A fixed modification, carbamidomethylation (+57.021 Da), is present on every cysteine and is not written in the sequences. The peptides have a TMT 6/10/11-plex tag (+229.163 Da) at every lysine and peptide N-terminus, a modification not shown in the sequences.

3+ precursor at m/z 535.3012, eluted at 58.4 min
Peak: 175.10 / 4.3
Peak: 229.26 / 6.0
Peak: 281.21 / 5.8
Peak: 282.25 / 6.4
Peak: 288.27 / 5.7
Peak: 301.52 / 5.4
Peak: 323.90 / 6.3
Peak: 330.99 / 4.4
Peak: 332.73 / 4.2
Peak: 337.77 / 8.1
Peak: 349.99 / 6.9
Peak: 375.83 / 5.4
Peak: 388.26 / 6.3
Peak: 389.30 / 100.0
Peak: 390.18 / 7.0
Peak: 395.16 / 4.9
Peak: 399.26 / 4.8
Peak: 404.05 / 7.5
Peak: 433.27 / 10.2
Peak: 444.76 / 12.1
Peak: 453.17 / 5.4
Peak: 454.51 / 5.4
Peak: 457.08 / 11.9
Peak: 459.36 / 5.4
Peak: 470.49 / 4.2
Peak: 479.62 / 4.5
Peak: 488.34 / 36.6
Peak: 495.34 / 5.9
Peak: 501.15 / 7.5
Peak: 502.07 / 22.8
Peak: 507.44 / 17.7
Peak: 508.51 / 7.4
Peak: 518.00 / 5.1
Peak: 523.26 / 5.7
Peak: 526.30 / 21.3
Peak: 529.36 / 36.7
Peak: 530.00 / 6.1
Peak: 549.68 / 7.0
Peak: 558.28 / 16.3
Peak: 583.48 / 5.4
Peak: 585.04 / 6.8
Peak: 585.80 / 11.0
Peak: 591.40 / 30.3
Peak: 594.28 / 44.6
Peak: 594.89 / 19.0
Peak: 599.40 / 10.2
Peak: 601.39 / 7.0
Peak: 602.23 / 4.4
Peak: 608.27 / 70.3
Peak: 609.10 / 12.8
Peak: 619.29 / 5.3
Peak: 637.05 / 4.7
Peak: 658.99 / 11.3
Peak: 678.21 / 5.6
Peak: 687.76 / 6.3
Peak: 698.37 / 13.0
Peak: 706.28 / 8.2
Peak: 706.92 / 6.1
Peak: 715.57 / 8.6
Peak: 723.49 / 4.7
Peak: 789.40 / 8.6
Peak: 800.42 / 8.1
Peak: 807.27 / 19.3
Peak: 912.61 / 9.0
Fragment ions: y1 at 175.10 | y2 at 288.27 | y3 at 389.30 | y4 at 488.34 | y5 at 601.39 | y6 at 698.37 | y6 2+ at 349.99 | y7 2+ at 399.26 | y8 at 912.61 | y8 2+ at 457.08 | y9 2+ at 507.44 | b3 at 591.40 | b5 at 807.27 | b9 2+ at 608.27 | b10 2+ at 658.99 | b11 2+ at 715.57 | y5-H2O at 583.48 | b5-H2O at 789.40 | b6-H2O 2+ at 444.76 | b9-H2O 2+ at 599.40 | precursor-H2O 3+ at 529.36 | y3 iso1 at 390.18
Possible sequences: {"TPYTDVN[Ammonia-loss]IVTIR": "75%", "something else": "25%"}
Observed mass: 1602.882 Da

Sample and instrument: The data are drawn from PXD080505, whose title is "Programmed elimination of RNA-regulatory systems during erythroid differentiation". Organisms in this study: Homo sapiens and Mus musculus. Sample details: material: sorted blood reticulocytes; method: TMT multiplexed, SPS-MS3 with FAIMS; fraction: BPRP fraction 06. Proteins were cut into peptides with trypsin. Fragmentation by CID. Fragment tolerance: 0.5 m/z.